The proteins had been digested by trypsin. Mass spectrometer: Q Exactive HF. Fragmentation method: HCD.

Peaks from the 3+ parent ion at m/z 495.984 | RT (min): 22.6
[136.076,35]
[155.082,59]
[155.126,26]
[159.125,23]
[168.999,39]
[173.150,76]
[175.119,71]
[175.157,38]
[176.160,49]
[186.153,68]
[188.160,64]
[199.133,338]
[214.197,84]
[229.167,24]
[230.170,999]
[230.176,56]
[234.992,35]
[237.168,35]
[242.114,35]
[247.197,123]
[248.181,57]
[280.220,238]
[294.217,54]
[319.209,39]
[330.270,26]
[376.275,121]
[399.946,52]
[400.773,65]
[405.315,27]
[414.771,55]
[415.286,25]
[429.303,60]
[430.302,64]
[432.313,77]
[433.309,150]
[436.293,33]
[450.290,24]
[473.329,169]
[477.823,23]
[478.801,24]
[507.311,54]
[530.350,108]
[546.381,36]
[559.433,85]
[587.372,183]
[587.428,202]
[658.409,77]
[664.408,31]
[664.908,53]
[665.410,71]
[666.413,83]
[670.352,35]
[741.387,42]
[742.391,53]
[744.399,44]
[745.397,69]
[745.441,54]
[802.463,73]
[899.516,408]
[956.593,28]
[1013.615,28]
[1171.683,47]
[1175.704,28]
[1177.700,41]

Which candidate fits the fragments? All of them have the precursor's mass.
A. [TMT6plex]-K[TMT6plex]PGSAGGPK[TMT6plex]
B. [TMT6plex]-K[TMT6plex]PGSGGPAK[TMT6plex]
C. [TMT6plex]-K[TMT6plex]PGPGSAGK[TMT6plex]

A, which is [TMT6plex]-K[TMT6plex]PGSAGGPK[TMT6plex]. Count of matched b and y ions: 17 for A, 8 for B and 6 for C.

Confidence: high
Matched peaks: 230.170 [cleaved tag], 237.168 [y2^2+], 242.114 [internal-PGS], 294.217 [b1^2+], 376.275 [y1], 414.771 [b4^2+], 450.290 [b5^2+], 473.329 [y2], 478.801 [b6^2+], 507.311 [b7^2+], 530.350 [y3], 559.433 [a1], 587.372 [y4], 587.428 [b1], 658.409 [y5], 745.441 [y6], 802.463 [y7], 899.516 [y8], 956.593 [b6], 1013.615 [b7]